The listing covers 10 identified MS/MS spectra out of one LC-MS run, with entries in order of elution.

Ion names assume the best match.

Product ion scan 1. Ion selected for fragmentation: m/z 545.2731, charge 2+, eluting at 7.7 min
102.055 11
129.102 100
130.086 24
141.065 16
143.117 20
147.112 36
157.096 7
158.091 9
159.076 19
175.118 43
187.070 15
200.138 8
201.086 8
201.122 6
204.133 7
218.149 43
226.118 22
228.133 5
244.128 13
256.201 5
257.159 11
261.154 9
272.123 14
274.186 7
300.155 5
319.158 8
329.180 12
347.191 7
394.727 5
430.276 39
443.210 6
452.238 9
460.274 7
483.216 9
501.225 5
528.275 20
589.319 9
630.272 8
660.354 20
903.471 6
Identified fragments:
y(1) +K	147.112
y(2) +A	218.149
y(3) +E	347.191
y(4) +I	460.274
y(5) +E	589.319
y(6) +A	660.354
y(7)++ +K	394.727
y(8) +D	903.471
y(8)++	452.238
b(2) +GE	187.070
b(5) +DKA	501.225
b(6) +E	630.272
y(1)-H2O	129.102
y(1)-NH3	130.086
y(2)-H2O	200.138
y(2)-NH3	201.122
y(3)-H2O	329.180
b(5)-H2O	483.216
a(2)	159.076
internal AEIE	443.210
immonium E	102.055
First choice: GEDKAEIEAK
Confidence: 99%
Explained intensity: 58%; Measured neutral mass: 1088.532 Da

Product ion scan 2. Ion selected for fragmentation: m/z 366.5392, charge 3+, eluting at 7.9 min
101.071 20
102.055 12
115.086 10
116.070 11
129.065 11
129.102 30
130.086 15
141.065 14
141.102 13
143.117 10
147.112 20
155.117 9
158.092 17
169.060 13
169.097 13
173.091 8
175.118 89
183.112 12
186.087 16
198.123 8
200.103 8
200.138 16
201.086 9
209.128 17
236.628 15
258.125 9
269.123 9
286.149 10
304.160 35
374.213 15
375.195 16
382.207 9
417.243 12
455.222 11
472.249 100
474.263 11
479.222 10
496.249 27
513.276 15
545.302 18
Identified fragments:
y(1) +R	175.118
y(2) +E	304.160
y(3) +A	375.195
y(4) +P	472.249
y(4)++	236.628
b(2) +KA	200.138
b(5) +AQN	513.276
y(1)-NH3	158.092
y(2)-H2O	286.149
y(4)-NH3	455.222
b(2)-NH3	183.112
b(4)-NH3	382.207
b(5)-NH3	496.249
internal PA-CO	141.102
internal PA	169.097
internal AE-CO	173.091
internal AQ	200.103
internal AE	201.086
immonium Q	101.071
immonium E	102.055
First choice: KAAQNIPAER
Confidence: 99%
Explained intensity: 63%; Measured neutral mass: 1096.596 Da

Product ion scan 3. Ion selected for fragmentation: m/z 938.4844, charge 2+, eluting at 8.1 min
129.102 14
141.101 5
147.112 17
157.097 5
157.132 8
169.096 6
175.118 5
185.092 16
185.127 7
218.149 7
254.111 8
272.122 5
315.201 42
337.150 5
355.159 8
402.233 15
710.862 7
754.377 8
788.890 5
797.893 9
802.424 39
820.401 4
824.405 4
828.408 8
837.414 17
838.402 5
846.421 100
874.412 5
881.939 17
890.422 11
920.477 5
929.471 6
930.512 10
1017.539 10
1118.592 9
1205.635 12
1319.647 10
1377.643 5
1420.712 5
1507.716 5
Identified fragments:
y(1) +K	147.112
y(2) +A	218.149
y(3) +P	315.201
y(4) +S	402.233
y(8)	802.424
y(9) +K	930.512
y(10) +S	1017.539
y(11) +T	1118.592
y(12) +S	1205.635
y(14) +TN	1420.712
y(14)++	710.862
y(15)++ +S	754.377
y(16)++ +S	797.893
y(17)++ +P	846.421
y(18)++ +A	881.939
b(2) +IA	185.127
y(1)-H2O	129.102
y(16)-H2O++	788.890
y(17)-H2O++	837.414
a(2)	157.132
precursor-H2O++	929.471
internal AP-CO	141.101
internal PS-CO	157.097
internal AP	169.096
internal PS	185.092
internal PSS-H2O	254.111
internal PSS	272.122
First choice: IAPSSTNSTSKPTTTSPAK
Confidence: 99%
Explained intensity: 84%; Measured neutral mass: 1874.954 Da

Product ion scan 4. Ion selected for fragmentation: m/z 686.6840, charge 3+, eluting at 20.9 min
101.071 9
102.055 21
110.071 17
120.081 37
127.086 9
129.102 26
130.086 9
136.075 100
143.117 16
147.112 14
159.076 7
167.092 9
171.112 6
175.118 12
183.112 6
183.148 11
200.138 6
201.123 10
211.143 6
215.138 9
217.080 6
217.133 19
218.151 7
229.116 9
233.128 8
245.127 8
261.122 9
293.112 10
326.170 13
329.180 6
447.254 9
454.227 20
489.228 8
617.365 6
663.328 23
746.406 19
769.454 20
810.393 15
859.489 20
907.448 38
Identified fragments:
y(1) +K	147.112
y(2) +A	218.151
y(4) +TQ	447.254
y(6) +SE	663.328
y(7) +F	810.393
y(8) +P	907.448
y(8)++	454.227
b(5)	617.365
b(6) +E	746.406
b(7) +I	859.489
y(1)-H2O	129.102
y(1)-NH3	130.086
y(2)-H2O	200.138
y(2)-NH3	201.123
y(3)-NH3	329.180
internal SE	217.080
internal PF-CO	217.133
internal VE	229.116
internal PF	245.127
internal YE	293.112
immonium Q	101.071
immonium E	102.055
immonium F	120.081
immonium Y	136.075
First choice: KIEFVEIYEPFSETQAK
Confidence: 99%
Explained intensity: 73%; Measured neutral mass: 2057.030 Da

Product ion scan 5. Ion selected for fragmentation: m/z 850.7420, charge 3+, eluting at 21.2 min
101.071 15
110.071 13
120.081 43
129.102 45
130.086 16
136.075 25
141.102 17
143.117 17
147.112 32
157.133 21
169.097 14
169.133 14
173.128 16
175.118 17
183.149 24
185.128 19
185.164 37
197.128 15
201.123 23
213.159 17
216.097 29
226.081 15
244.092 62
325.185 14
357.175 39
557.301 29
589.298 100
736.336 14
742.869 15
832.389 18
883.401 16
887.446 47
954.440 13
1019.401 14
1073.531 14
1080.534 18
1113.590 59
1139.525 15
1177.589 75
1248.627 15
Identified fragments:
y(1) +K	147.112
y(9)	1080.534
y(10) +P	1177.589
y(10)++	589.298
y(11) +A	1248.627
b(2) +NE	244.092
b(3) +L	357.175
b(10)	1019.401
y(1)-H2O	129.102
y(1)-NH3	130.086
y(2)-NH3	201.123
y(10)-CH4SO	1113.590
y(10)-CH4SO++	557.301
b(2)-H2O	226.081
a(2)	216.097
internal AP-CO	141.102
internal AI-CO	157.133
internal AP	169.097
internal PV-CO	169.133
internal AI	185.128
internal PV	197.128
immonium Q	101.071
immonium Y	136.075
First choice: NELSSVDGC[+57.0215]GVAIAPPVM[+15.9949]YLDQAK
Confidence: 90%
Explained intensity: 67%; Measured neutral mass: 2549.204 Da

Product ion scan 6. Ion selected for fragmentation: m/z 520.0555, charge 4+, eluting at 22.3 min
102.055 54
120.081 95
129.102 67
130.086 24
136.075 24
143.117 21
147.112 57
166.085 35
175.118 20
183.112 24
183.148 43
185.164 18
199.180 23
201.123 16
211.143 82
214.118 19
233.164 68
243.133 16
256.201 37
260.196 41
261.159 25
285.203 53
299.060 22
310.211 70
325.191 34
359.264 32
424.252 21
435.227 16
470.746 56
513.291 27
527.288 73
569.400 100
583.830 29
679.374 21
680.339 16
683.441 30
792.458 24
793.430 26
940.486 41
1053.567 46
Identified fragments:
y(1) +K	147.112
y(2) +I	260.196
y(3) +V	359.264
y(5) +PL	569.400
y(5)++	285.203
y(6) +N	683.441
b(2) +LF	261.159
b(7)++	435.227
b(8) +A	940.486
b(8)++	470.746
b(9) +L	1053.567
b(9)++	527.288
b(10)++ +L	583.830
y(1)-H2O	129.102
y(1)-NH3	130.086
a(2)	233.164
internal PL-CO	183.148
internal PL	211.143
internal VN	214.118
internal LE	243.133
internal PLV	310.211
internal VNPL	424.252
immonium E	102.055
immonium F	120.081
First choice: LFKDHDLALLEVNPLVIK
Confidence: 99%
Explained intensity: 75%; Measured neutral mass: 2076.193 Da

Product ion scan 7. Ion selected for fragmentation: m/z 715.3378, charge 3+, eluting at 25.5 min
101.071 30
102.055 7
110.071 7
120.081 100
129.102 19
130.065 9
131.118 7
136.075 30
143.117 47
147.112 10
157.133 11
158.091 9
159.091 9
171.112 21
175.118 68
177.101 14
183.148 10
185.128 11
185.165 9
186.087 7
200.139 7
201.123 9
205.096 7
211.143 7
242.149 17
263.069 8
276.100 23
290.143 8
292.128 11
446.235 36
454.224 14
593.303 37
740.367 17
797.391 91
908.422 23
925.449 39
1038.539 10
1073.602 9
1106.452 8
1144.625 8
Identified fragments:
y(1) +R	175.118
y(2) +D	290.143
y(4) +GV	446.235
y(5) +F	593.303
y(6) +F	740.367
y(7) +G	797.391
y(8) +Q	925.449
y(9) +L	1038.539
b(2) +GL	171.112
b(11)	1106.452
y(1)-NH3	158.091
y(8)-NH3	908.422
y(8)-H2O++	454.224
a(2)	143.117
internal AL-CO	157.133
internal GF-CO	177.101
internal AL	185.128
internal QG	186.087
internal GF	205.096
internal LQ	242.149
internal DM[+15.9949]	263.069
immonium Q	101.071
immonium F	120.081
First choice: GLTDM[+15.9949]ALDDSALQGFFGVDR
Confidence: 90%
Explained intensity: 77%; Measured neutral mass: 2142.992 Da

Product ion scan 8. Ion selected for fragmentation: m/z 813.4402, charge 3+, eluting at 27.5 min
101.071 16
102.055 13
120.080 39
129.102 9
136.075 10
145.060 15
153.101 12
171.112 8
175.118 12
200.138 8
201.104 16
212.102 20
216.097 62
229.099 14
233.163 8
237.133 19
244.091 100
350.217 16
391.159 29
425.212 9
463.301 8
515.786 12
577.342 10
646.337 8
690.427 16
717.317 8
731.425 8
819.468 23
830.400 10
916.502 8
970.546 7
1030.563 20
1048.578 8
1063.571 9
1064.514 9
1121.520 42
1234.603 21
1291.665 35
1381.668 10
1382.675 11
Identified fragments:
y(7)	731.425
y(9) +NA	916.502
y(10) +F	1063.571
y(12) +PM	1291.665
y(12)++	646.337
b(2) +VH	237.133
b(3) +I	350.217
b(4) +I	463.301
b(5) +N	577.342
b(6) +L	690.427
b(7) +E	819.468
b(9) +QT	1048.578
y(1)-H2O	129.102
b(9)-H2O	1030.563
b(9)-H2O++	515.786
immonium Q	101.071
immonium E	102.055
immonium F	120.080
First choice: VHIINLEQTVPMFNAALAELSK
Confidence: 99%
Explained intensity: 38%; Measured neutral mass: 2437.299 Da

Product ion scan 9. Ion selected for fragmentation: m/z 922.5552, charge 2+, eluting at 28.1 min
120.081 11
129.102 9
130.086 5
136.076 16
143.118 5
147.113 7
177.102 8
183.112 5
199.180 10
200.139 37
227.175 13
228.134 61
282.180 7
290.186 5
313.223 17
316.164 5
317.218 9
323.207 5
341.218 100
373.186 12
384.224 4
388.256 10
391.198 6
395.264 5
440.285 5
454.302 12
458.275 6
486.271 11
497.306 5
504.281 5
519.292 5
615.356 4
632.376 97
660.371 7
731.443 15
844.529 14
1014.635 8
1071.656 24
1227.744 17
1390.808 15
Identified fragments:
y(1) +K	147.113
y(3) +GI	317.218
y(4) +A	388.256
y(6) +PF	632.376
y(7) +V	731.443
y(13)	1227.744
y(14) +Y	1390.808
b(2) +NL	228.134
b(3) +L	341.218
b(4) +I	454.302
y(1)-H2O	129.102
y(1)-NH3	130.086
b(3)-H2O	323.207
a(2)	200.139
a(3)	313.223
internal LL-CO	199.180
internal LL	227.175
internal PFA	316.164
internal PFAG	373.186
internal YGLG	391.198
internal PFAGI	486.271
immonium F	120.081
immonium Y	136.076
First choice: NLLIYGLGGIVVPFAGIK
Confidence: 98%
Explained intensity: 80%; Measured neutral mass: 1843.096 Da

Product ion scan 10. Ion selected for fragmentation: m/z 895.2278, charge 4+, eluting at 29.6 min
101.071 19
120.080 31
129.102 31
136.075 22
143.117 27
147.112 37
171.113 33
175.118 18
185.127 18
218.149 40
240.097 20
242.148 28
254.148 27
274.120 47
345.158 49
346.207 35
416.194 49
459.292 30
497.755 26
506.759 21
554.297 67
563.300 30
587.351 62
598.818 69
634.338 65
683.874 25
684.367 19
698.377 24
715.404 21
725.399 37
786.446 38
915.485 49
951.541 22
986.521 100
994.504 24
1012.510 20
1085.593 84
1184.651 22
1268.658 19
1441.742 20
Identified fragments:
y(1) +K	147.112
y(2) +A	218.149
y(3) +Q	346.207
y(4) +L	459.292
y(6) +GA	587.351
y(7) +Q	715.404
y(8) +A	786.446
y(9) +E	915.485
y(10) +A	986.521
y(11) +V	1085.593
y(12) +V	1184.651
y(14) +EQ	1441.742
b(2) +LC[+57.0215]	274.120
b(3) +A	345.158
b(4) +A	416.194
b(7) +PLV	725.399
b(10) +EGT	1012.510
y(1)-H2O	129.102
y(7)-NH3	698.377
b(10)-H2O	994.504
internal AV-CO	143.117
internal AV	171.113
internal LA	185.127
internal LQ	242.148
immonium Q	101.071
First choice: LC[+57.0215]AAPLVEGTLAAVVAANSGASLEQVVAEAQGALQAK
Confidence: 90%
Explained intensity: 66%; Measured neutral mass: 3576.882 Da

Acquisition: Digestion protease: trypsin. Instrument: Q Exactive HF; fragmentation: HCD.